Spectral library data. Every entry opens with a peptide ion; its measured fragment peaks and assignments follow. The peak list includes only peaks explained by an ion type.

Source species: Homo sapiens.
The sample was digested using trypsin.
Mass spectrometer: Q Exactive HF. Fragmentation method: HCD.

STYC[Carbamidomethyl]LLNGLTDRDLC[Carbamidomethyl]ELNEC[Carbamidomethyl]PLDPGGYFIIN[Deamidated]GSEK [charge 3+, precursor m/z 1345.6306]
<pre>
[324.10, 4.50%] int YC[Carbamidomethyl]
[326.17, 16.98%] int PLD
[334.14, 5.90%] b3-H2O
[375.17, 2.72%] int PGGY
[404.12, 7.22%] int NEC[Carbamidomethyl]
[420.21, 17.24%] y4
[486.20, 9.59%] int C[Carbamidomethyl]PLD
[512.18, 6.31%] b4
[522.24, 9.83%] int PGGYF
[535.24, 42.53%] y5
[625.26, 5.42%] b5
[635.32, 14.75%] int PGGYFI
[648.32, 23.73%] y6
[761.41, 10.12%] y7
[804.40, 5.87%] y15^2
[908.46, 9.11%] y8
[956.44, 2.54%] b16^2
[1071.53, 6.28%] y9
[1128.55, 6.80%] y10
[1134.51, 2.90%] b19^2
[1185.57, 9.23%] y11
[1264.63, 11.66%] y12-H2O
[1265.62, 12.41%] y12-NH3
[1282.63, 100.00%] y12
[1397.67, 13.94%] y13
[1509.68, 3.94%] b13
[1510.71, 2.89%] y14
[1607.79, 21.91%] y15
[1622.77, 6.46%] b14
[1767.81, 3.12%] y16
[1782.82, 5.02%] b15
[1911.84, 8.87%] b16
[2024.94, 6.10%] b17
</pre>
P(correct): 90%

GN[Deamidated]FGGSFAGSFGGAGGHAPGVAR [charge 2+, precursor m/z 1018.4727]
<pre>
[175.12, 19.59%] y1
[217.10, 3.70%] int SF-H2O
[235.11, 6.63%] int SF
[246.16, 7.41%] y2
[292.13, 3.83%] a3
[325.19, 3.33%] int APGV
[482.27, 3.13%] y5-NH3
[499.30, 100.00%] y5
[503.19, 3.21%] b6-H2O
[570.33, 36.50%] y6
[649.33, 5.73%] y15^2
[684.84, 8.13%] y16^2
[707.39, 9.72%] y7
[758.38, 8.20%] y17^2
[764.42, 6.93%] y8
[801.90, 3.41%] y18^2
[821.44, 28.20%] y9
[830.40, 3.00%] y19^2
[858.92, 10.92%] y20^2
[892.48, 11.95%] y10
[923.45, 3.05%] y21-H2O^2
[932.45, 14.38%] y21^2
[932.95, 17.94%] y21^2+i
[949.49, 21.14%] y11
[1006.52, 62.74%] y12
[1009.48, 13.56%] precursor-H2O^2
[1153.59, 35.89%] y13
[1240.62, 24.10%] y14
[1297.64, 78.22%] y15
[1368.67, 46.78%] y16
[1466.62, 4.09%] b17
[1515.75, 14.94%] y17
[1537.65, 14.70%] b18
[1602.79, 3.42%] y18
[1659.79, 3.52%] y19
</pre>
P(correct): 95%